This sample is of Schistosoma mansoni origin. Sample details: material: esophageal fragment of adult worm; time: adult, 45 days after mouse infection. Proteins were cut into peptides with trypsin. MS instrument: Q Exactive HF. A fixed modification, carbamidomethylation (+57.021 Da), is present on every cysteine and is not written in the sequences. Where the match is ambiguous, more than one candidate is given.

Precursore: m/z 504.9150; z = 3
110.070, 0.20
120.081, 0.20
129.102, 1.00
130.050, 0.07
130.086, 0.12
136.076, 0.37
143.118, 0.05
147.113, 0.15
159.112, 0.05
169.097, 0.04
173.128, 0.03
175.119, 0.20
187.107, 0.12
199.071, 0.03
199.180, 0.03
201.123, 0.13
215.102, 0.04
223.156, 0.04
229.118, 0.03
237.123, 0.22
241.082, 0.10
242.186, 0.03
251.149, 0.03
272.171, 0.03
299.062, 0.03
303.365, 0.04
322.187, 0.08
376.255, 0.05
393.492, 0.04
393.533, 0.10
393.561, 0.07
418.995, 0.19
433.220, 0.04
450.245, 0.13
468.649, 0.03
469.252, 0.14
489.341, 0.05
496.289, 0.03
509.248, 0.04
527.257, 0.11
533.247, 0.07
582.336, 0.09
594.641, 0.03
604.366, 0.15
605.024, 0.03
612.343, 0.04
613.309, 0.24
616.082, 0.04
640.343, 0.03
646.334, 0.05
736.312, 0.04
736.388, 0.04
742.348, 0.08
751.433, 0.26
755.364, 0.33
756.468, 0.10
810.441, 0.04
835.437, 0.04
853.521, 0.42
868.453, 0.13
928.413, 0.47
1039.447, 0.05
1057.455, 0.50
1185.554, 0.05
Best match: VDLKEGEEYQFR, probability 0.99
Modifications: none; Theoretical neutral mass: 1511.7256 Da; Precursor mass error: -1.6 ppm; Cleavages seen: 9 of 11; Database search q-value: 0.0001
Marked peaks:
110.070, 0.20 unknown
120.081, 0.20 Imm-F
129.102, 1.00 unknown
130.050, 0.07 unknown
130.086, 0.12 unknown
136.076, 0.37 Imm-Y
143.118, 0.05 unknown
147.113, 0.15 unknown
159.112, 0.05 unknown
169.097, 0.04 unknown
173.128, 0.03 unknown
175.119, 0.20 y1
187.107, 0.12 a2
199.071, 0.03 unknown
199.180, 0.03 unknown
201.123, 0.13 unknown
215.102, 0.04 b2
223.156, 0.04 unknown
229.118, 0.03 unknown
237.123, 0.22 unknown
241.082, 0.10 unknown
242.186, 0.03 unknown
251.149, 0.03 unknown
272.171, 0.03 unknown
299.062, 0.03 unknown
303.365, 0.04 unknown
322.187, 0.08 y2
376.255, 0.05 unknown
393.492, 0.04 unknown
393.533, 0.10 unknown
393.561, 0.07 unknown
418.995, 0.19 unknown
433.220, 0.04 y3-NH3
450.245, 0.13 y3
468.649, 0.03 unknown
469.252, 0.14 unknown
489.341, 0.05 unknown
496.289, 0.03 unknown
509.248, 0.04 unknown
527.257, 0.11 unknown
533.247, 0.07 unknown
582.336, 0.09 unknown
594.641, 0.03 unknown
604.366, 0.15 unknown
605.024, 0.03 unknown
612.343, 0.04 unknown
613.309, 0.24 y4
616.082, 0.04 unknown
640.343, 0.03 unknown
646.334, 0.05 unknown
736.312, 0.04 unknown
736.388, 0.04 unknown
742.348, 0.08 y5
751.433, 0.26 unknown
755.364, 0.33 unknown
756.468, 0.10 unknown
810.441, 0.04 unknown
835.437, 0.04 unknown
853.521, 0.42 unknown
868.453, 0.13 unknown
928.413, 0.47 y7
1039.447, 0.05 y8-H2O
1057.455, 0.50 y8
1185.554, 0.05 y9
Probable co-eluting peptide: RGPESIDLINM[+15.9949]PR/3 at m/z 505.26, with y2 272.171, b5 527.257, y4 533.247, b6 640.343, y5 646.334, b7 755.364, b8 868.453